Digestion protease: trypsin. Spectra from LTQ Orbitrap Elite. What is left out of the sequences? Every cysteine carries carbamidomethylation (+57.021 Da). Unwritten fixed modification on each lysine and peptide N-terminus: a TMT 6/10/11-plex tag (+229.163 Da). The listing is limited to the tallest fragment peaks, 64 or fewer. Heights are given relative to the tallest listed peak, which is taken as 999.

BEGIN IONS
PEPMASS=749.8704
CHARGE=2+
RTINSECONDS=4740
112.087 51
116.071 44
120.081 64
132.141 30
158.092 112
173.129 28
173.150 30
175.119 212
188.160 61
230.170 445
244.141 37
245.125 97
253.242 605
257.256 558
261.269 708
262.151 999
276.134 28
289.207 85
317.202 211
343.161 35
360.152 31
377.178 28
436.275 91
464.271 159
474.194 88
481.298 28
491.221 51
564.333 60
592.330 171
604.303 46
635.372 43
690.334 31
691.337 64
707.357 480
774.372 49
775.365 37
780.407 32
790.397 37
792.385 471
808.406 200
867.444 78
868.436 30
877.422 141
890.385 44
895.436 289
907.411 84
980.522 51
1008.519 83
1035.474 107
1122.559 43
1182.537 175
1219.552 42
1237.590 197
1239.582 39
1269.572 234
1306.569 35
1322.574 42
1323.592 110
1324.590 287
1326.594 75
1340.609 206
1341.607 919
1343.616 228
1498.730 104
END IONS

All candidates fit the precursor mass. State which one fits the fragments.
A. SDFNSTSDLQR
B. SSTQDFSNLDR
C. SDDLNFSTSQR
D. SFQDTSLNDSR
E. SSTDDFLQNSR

It is D, SFQDTSLNDSR.

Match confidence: firm, 99%
Labelled peaks:
- y1, 175.119
- y2, 262.151
- y3, 377.178
- y4, 491.221
- y5, 604.303
- y6, 691.337
- y7, 792.385
- y8, 907.411
- y9, 1035.474
- y10, 1182.537
- b1, 317.202
- b2, 464.271
- b3, 592.330
- b4, 707.357
- b5, 808.406
- b6, 895.436
- b7, 1008.519
- b8, 1122.559
- b9, 1237.590
- y1-NH3, 158.092
- y2-H2O, 244.141
- y2-NH3, 245.125
- y3-NH3, 360.152
- y4-NH3, 474.194
- y7-H2O, 774.372
- y7-NH3, 775.365
- y8-NH3, 890.385
- b4-NH3, 690.334
- b5-H2O, 790.397
- b6-H2O, 877.422
- a1, 289.207
- a2, 436.275
- a3, 564.333
- a5, 780.407
- a6, 867.444
- a7, 980.522
- p, 1498.730
- int(FQ), 276.134
- int(LND), 343.161
- imm. R-NH3, 112.087
- imm. F, 120.081
- intact tag, 230.170